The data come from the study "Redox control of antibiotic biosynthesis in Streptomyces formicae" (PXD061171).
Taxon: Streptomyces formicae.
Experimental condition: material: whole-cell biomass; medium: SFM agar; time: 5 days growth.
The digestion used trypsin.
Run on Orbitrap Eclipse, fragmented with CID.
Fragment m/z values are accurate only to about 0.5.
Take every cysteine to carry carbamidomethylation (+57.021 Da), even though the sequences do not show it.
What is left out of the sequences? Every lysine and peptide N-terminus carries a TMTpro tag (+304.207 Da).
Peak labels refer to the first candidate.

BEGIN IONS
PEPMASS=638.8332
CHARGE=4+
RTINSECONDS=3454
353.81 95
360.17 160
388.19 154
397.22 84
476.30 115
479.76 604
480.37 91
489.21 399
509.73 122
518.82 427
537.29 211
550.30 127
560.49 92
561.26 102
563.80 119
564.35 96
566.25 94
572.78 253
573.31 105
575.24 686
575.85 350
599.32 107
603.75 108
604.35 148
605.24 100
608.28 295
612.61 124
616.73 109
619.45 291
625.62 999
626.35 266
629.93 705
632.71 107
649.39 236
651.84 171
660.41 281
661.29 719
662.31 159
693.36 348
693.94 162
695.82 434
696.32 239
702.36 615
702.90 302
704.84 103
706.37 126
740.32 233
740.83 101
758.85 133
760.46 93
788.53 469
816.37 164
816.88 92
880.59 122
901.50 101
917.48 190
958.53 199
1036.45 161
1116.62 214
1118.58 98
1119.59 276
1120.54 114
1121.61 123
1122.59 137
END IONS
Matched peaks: y4 (476.30) | y5 +Q (604.35) | y6 +G (661.29) | y7 +V (760.46) | y9 +PT (958.53) | y9^2 (479.76) | y11^2 +AD (572.78) | y12^2 +A (608.28) | y13^2 +S (651.84) | y14^2 +T (702.36) | y15^2 +I (758.85) | y16^2 +D (816.37) | y17^2 +Q (880.59) | b3 +SGT (550.30) | b4 +V (649.39) | b5 +G (706.37) | b8 +SQD (1036.45) | b12^2 (704.84) | b13^2 +A (740.32) | b12-18^2 (695.82) | y6 13C (662.31)
Proposed peptide: SGTVGSQDITSAADPTVGQTVTR [confident]
Modified residues: only the fixed ones | Chemical formula: C99[13C]7H179N29[15N]2O41 | Precursor error: -0.5 ppm | Explained intensity: 35% | Protein's organism: Streptomyces formicae | Measured neutral mass: 2551.304 Da | Residues whose order the peaks leave open: S1-T3, P15-T16, T20-R23